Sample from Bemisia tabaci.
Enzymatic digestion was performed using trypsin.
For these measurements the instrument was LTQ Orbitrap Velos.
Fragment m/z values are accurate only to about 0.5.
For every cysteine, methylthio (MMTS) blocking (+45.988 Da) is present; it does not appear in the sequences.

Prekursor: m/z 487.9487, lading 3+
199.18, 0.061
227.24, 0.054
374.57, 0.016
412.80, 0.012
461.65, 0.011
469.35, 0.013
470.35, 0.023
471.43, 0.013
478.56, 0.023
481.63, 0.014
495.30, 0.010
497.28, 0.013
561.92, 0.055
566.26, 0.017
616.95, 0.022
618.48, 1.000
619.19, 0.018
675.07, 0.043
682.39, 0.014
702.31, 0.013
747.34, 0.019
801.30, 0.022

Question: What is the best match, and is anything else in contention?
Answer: LIIEAIDKAGYAGK [secure, 99%]

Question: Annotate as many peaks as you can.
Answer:
  199.18 a2
  227.24 b2
  561.92 y11^2
  618.48 y12^2
  675.07 y13^2